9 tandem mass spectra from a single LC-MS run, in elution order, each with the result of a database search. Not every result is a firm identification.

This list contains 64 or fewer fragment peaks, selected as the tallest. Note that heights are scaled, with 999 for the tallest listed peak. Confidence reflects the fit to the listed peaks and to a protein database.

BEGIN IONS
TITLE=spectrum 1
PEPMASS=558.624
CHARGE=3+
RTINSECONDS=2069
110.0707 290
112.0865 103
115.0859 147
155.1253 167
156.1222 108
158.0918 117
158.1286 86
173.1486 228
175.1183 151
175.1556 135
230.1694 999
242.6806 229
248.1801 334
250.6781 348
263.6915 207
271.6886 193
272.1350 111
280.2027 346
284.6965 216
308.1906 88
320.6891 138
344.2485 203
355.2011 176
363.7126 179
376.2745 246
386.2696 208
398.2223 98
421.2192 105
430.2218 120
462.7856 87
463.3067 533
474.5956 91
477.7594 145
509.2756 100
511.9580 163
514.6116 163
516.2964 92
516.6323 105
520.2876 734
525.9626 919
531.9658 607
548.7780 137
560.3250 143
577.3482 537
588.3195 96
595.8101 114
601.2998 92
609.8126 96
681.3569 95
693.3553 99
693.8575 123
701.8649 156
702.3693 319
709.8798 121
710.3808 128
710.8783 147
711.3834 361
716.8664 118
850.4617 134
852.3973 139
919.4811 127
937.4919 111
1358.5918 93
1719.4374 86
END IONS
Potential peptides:
* (+229.16)-RRDS(+79.97)C(+57.02)LNSK(+229.16) (99%)
Modified residues: a TMT 6/10/11-plex tag on the N-terminus, phosphorylation on S4, carbamidomethylation on C5 and a TMT 6/10/11-plex tag on K9; Formula: C59[13C]8H119N20[15N]2O23PS; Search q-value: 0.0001; Precursor neutral mass: 1672.850 Da
Annotated peaks:
- 112.09: Imm-R-NH3
- 230.17: intact tag
- 271.69: b2++
- 320.69: b3-NH3++
- 363.71: b4-H3PO4++
- 376.27: y1
- 386.27: b1
- 463.31: y2
- 525.96: prec-H3PO4+++
- 560.33: y3-NH3
- 577.35: y3
- 595.81: y8-H3PO4++
- 850.46: y5
- 919.48: y6-H3PO4

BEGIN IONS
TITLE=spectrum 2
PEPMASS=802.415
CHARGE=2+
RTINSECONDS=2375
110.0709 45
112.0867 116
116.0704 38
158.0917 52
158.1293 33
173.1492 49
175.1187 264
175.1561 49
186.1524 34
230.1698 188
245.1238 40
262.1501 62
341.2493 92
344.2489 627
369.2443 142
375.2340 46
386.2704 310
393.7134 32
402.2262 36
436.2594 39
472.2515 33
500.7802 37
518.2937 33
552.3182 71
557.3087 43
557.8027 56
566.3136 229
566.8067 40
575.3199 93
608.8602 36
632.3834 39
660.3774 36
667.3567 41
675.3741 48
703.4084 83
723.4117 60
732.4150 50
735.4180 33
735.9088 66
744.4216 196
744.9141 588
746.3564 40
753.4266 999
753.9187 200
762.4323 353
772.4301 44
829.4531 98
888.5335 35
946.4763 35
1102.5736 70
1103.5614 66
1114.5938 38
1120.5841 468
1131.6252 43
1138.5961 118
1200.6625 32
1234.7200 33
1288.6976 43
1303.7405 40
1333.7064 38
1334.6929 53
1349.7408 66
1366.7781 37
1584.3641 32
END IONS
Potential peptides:
* (+229.16)-RPGHGS(+79.97)LTNISR (99%)
Modified residues: a TMT 6/10/11-plex tag on the N-terminus and phosphorylation on S6; Formula: C61[13C]4H112N22[15N]O22P; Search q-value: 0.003; Precursor neutral mass: 1602.815 Da
Annotated peaks:
- 110.07: Imm-H
- 112.09: Imm-R-NH3
- 158.09: y1-NH3
- 175.12: y1
- 230.17: intact tag
- 245.12: y2-NH3
- 262.15: y2
- 375.23: y3
- 386.27: b1
- 402.23: b6-H3PO4++
- 472.25: y4-NH3
- 566.31: b9-H3PO4++
- 660.38: b4-NH3
- 703.41: y6
- 753.43: prec-H3PO4++
- 772.43: y7-H3PO4
- 829.45: y8-H3PO4
- 1120.58: y11-H3PO4
- 1131.63: b9-H3PO4

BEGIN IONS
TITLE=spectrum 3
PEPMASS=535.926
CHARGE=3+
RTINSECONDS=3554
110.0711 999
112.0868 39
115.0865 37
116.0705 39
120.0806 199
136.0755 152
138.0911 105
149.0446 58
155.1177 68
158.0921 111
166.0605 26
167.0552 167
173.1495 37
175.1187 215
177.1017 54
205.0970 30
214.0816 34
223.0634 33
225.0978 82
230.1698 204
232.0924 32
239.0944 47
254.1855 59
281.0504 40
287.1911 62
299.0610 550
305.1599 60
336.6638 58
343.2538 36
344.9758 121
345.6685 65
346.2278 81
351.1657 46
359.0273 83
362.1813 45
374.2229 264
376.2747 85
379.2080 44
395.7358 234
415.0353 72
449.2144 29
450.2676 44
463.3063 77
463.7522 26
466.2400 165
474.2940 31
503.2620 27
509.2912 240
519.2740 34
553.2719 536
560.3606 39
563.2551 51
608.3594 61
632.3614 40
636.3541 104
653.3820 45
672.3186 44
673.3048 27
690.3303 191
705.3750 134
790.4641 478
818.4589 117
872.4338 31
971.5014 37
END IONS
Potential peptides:
* (+229.16)-GSYVS(+79.97)IHSSGFR (99%)
Modified residues: a TMT 6/10/11-plex tag on the N-terminus and phosphorylation on S5; Formula: C65[13C]4H106N18[15N]O23P; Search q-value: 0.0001; Precursor neutral mass: 1604.756 Da
Annotated peaks:
- 110.07: Imm-H
- 112.09: Imm-R-NH3
- 120.08: Imm-F
- 136.08: Imm-Y
- 158.09: y1-NH3
- 175.12: y1
- 177.10: internal-GF-CO
- 205.10: internal-GF
- 214.08: internal-SSG-H2O
- 225.10: internal-HS
- 230.17: intact tag
- 232.09: internal-SSG
- 287.19: b1
- 305.16: y2-NH3
- 336.66: y6-H2O++
- 345.67: y6++
- 346.23: a2
- 362.18: y3-NH3
- 374.22: b2
- 379.21: y3
- 449.21: y4-NH3
- 466.24: y4
- 503.26: prec-H3PO4+++
- 509.29: a3
- 519.27: b3-H2O
- 553.27: y5
- 608.36: a4
- 636.35: b4
- 672.32: y6-H2O
- 673.30: y6-NH3
- 690.33: y6
- 705.38: b5-H3PO4
- 818.46: b6-H3PO4
- 872.43: y8-H3PO4
- 971.50: y9-H3PO4

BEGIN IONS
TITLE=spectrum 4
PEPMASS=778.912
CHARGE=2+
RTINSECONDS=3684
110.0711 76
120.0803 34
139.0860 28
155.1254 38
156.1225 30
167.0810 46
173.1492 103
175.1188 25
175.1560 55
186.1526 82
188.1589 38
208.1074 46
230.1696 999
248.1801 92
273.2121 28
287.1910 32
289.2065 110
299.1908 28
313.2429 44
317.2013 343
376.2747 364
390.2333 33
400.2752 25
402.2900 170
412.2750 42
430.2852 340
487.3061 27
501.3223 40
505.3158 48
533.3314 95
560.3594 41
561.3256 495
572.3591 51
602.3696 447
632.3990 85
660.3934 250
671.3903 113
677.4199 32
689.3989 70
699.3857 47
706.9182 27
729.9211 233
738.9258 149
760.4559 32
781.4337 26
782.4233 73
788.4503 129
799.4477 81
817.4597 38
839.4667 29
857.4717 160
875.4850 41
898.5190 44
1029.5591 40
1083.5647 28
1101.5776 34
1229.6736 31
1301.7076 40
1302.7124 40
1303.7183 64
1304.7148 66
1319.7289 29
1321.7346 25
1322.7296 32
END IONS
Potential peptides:
* (+229.16)-SIMVQS(+79.97)PEK(+229.16) (99%)
Modified residues: a TMT 6/10/11-plex tag on the N-terminus, phosphorylation on S6 and a TMT 6/10/11-plex tag on K9; Formula: C59[13C]8H116N13[15N]2O22PS; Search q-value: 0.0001; Precursor neutral mass: 1555.809 Da
Annotated peaks:
- 230.17: intact tag
- 289.21: a1
- 317.20: b1
- 376.27: y1
- 402.29: a2
- 412.28: b2-H2O
- 430.29: b2
- 487.31: y2-H2O
- 505.32: y2
- 533.33: a3
- 561.33: b3
- 602.37: y3
- 632.40: a4
- 660.39: b4
- 671.39: y4-H3PO4
- 729.92: prec-H3PO4++
- 760.46: a5
- 788.45: b5
- 799.45: y5-H3PO4
- 857.47: b6-H3PO4
- 898.52: y6-H3PO4
- 1029.56: y7-H3PO4
- 1083.56: b8-H3PO4

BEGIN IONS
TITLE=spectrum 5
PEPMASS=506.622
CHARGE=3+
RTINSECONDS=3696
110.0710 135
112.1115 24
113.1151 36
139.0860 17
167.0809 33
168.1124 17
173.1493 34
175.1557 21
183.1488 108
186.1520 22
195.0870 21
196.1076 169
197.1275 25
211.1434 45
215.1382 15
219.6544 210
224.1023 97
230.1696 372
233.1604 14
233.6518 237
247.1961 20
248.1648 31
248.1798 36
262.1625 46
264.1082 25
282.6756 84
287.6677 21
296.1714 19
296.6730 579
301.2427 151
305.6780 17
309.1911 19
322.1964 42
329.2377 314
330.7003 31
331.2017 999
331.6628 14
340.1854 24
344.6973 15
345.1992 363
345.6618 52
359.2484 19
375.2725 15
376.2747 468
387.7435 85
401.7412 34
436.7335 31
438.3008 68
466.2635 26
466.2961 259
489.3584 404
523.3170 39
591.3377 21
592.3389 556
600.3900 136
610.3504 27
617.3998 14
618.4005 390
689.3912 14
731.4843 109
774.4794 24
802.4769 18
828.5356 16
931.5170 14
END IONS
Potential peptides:
* (+229.16)-VHGS(+79.97)PLELK(+229.16) (99%)
Modified residues: a TMT 6/10/11-plex tag on the N-terminus, phosphorylation on S4 and a TMT 6/10/11-plex tag on K9; Formula: C60[13C]8H115N14[15N]2O20P; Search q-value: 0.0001; Precursor neutral mass: 1516.844 Da
Annotated peaks:
- 110.07: Imm-H
- 183.15: internal-PL-CO
- 195.09: internal-HG
- 211.14: internal-PL
- 230.17: intact tag
- 233.65: b2++
- 262.16: b3++
- 296.67: b4-H3PO4++
- 301.24: a1
- 329.24: b1
- 340.19: internal-PLE
- 345.20: b5-H3PO4++
- 345.66: b4++
- 359.25: y1-NH3
- 376.27: y1
- 401.74: b6-H3PO4++
- 438.30: a2
- 466.26: b7-H3PO4++
- 466.30: b2
- 489.36: y2
- 523.32: b3
- 592.34: b4-H3PO4
- 600.39: y3-H2O
- 618.40: y3
- 689.39: b5-H3PO4
- 731.48: y4
- 802.48: b6-H3PO4
- 828.54: y5
- 931.52: b7-H3PO4

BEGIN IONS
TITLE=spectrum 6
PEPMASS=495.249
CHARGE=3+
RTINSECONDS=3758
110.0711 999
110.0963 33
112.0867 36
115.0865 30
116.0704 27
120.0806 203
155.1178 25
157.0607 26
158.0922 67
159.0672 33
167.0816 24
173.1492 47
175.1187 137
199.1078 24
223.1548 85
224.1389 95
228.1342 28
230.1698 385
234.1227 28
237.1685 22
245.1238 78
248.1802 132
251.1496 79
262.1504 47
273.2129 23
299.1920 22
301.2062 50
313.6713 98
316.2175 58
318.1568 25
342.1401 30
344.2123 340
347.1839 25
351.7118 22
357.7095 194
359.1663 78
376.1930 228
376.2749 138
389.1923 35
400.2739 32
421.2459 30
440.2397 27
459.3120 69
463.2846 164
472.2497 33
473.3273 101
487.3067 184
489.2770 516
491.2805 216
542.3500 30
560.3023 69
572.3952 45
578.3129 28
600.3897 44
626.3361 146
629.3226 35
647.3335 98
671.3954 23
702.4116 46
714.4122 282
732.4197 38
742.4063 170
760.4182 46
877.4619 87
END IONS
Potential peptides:
* (+229.16)-NFSS(+79.97)LHLNSR (90%)
* (+229.16)-NFS(+79.97)SLHLNSR (5%)
Too few site-determining ions to place the modification firmly.
Modified residues: a TMT 6/10/11-plex tag on the N-terminus and phosphorylation on S4; Formula: C58[13C]4H100N18[15N]O21P; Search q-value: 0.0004; Precursor neutral mass: 1482.725 Da
Annotated peaks, assuming the first:
- 110.07: Imm-H
- 112.09: Imm-R-NH3
- 120.08: Imm-F
- 158.09: y1-NH3
- 175.12: y1
- 223.15: internal-LH-CO
- 228.13: internal-LN
- 230.17: intact tag
- 245.12: y2-NH3
- 251.15: internal-LH
- 262.15: y2
- 313.67: y5++
- 316.22: a1
- 344.21: b1
- 359.17: y3-NH3
- 376.19: y3
- 463.28: a2
- 472.25: y4-NH3
- 489.28: y4
- 491.28: b2
- 560.30: b3-H2O
- 578.31: b3
- 626.34: y5
- 647.33: b4-H3PO4
- 760.42: b5-H3PO4

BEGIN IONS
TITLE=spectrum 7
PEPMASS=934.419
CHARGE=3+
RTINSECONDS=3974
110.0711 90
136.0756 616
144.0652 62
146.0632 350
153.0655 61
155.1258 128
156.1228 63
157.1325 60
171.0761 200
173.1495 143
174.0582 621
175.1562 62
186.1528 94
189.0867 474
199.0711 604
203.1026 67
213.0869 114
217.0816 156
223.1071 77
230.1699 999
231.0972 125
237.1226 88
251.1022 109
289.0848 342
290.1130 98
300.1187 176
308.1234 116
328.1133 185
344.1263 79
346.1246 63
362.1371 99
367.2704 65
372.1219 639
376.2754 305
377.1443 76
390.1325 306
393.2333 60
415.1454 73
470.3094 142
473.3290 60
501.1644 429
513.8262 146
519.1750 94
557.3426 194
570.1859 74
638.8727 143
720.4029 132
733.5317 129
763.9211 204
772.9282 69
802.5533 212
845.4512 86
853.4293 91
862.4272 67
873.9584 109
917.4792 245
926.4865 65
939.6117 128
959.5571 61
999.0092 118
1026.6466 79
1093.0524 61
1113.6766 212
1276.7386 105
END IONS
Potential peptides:
* (+42.01)-MDTESTYSGYSYYSSHS(+79.97)K(+229.16)K(+229.16) (99%)
Modified residues: acetylation on the N-terminus, phosphorylation on S17, a TMT 6/10/11-plex tag on K18 and a TMT 6/10/11-plex tag on K19; Formula: C114[13C]8H180N25[15N]2O44PS; Precursor neutral mass: 2800.235 Da
Annotated peaks:
- 110.07: Imm-H
- 136.08: Imm-Y
- 146.06: a1
- 171.08: internal-ST-H2O
- 174.06: b1
- 189.09: internal-ST
- 199.07: internal-DT-H2O
- 203.10: internal-TE-CO
- 213.09: internal-TE-H2O
- 217.08: internal-DT
- 223.11: internal-YS-CO
- 230.17: intact tag
- 231.10: internal-TE
- 251.10: internal-YS
- 289.08: b2
- 290.11: internal-YSG-H2O
- 308.12: internal-YSG
- 328.11: internal-DTE-H2O
- 346.12: internal-DTE
- 362.14: a3
- 367.27: y2++
- 372.12: b3-H2O
- 376.28: y1
- 390.13: b3
- 470.31: y4-H3PO4++
- 501.16: b4-H2O
- 513.83: y5-H3PO4++
- 519.18: b4
- 557.34: y6-H3PO4++
- 638.87: y7-H3PO4++
- 720.40: y8-H3PO4++
- 733.53: y2
- 763.92: y9-H3PO4++
- 802.55: y3-H3PO4
- 845.45: y10-H3PO4++
- 873.96: y11-H3PO4++
- 917.48: y12-H3PO4++
- 939.61: y4-H3PO4
- 999.01: y13-H3PO4++
- 1026.65: y5-H3PO4
- 1093.05: y15-H3PO4++
- 1113.68: y6-H3PO4
- 1276.74: y7-H3PO4

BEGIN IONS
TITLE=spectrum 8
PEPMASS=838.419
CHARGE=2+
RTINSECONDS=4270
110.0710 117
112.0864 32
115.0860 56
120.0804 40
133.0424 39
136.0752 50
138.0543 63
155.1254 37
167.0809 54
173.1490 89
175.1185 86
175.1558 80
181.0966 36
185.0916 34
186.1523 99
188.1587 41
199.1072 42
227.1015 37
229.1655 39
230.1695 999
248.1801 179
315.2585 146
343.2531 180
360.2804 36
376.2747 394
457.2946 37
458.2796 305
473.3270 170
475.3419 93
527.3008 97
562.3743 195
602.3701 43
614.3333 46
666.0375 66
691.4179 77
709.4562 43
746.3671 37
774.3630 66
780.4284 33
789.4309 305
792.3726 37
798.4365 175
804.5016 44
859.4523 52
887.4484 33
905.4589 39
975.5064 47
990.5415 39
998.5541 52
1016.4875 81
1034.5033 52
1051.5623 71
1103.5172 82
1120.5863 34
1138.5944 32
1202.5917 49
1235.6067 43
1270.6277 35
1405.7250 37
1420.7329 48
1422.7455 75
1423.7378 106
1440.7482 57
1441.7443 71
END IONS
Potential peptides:
* (+229.16)-LDS(+79.97)SC(+57.02)LESVK(+229.16) (98%)
Modified residues: a TMT 6/10/11-plex tag on the N-terminus, phosphorylation on S3, carbamidomethylation on C5 and a TMT 6/10/11-plex tag on K10; Formula: C62[13C]8H121N14[15N]2O26PS; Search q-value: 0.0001; Precursor neutral mass: 1674.823 Da
Annotated peaks:
- 133.04: Imm-C(cam)
- 230.17: intact tag
- 315.26: a1
- 343.25: b1
- 376.27: y1
- 458.28: b2
- 475.34: y2
- 527.30: b3-H3PO4
- 562.37: y3
- 614.33: b4-H3PO4
- 691.42: y4
- 774.36: b5-H3PO4
- 789.43: prec-H3PO4++
- 804.50: y5
- 887.45: b6-H3PO4
- 1016.49: b7-H3PO4
- 1051.56: y7
- 1103.52: b8-H3PO4
- 1120.59: y8-H3PO4
- 1202.59: b9-H3PO4
- 1235.61: y9-H3PO4

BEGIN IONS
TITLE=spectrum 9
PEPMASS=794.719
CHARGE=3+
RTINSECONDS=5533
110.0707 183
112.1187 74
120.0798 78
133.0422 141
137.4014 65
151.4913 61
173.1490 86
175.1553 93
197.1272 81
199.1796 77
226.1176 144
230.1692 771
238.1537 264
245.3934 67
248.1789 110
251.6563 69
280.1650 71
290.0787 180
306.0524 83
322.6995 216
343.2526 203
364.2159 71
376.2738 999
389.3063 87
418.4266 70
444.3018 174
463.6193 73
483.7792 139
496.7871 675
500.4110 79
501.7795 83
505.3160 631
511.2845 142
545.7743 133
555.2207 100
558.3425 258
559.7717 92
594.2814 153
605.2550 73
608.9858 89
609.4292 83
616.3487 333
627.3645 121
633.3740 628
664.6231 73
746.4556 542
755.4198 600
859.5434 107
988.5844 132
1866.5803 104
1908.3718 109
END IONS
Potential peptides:
* (+229.16)-LTNS(+79.97)QTS(+79.97)LC(+57.02)EILQEK(+229.16) (70%)
* (+229.16)-LTNS(+79.97)QT(+79.97)SLC(+57.02)EILQEK(+229.16) (25%)
* (+229.16)-LTNSQT(+79.97)S(+79.97)LC(+57.02)EILQEK(+229.16) (5%)
Too few site-determining ions to place the modification firmly.
Precursor neutral mass: 2381.135 Da
Annotated peaks, assuming the first:
- 133.04: Imm-C(cam)
- 230.17: intact tag
- 290.08: internal-C(+57.02)E
- 343.25: b1
- 376.27: y1
- 444.30: b2
- 505.32: y2
- 558.34: b3
- 616.35: y3-NH3
- 627.36: b4-H3PO4
- 633.37: y3
- 746.46: y4
- 755.42: b5-H3PO4
- 859.54: y5
- 988.58: y6

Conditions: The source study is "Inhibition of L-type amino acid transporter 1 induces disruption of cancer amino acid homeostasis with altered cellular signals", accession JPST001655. Source species: Homo sapiens. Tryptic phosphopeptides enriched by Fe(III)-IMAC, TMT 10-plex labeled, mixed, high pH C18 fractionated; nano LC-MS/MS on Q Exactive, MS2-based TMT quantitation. Protein cleavage by trypsin. The mass spectrometer was Q Exactive.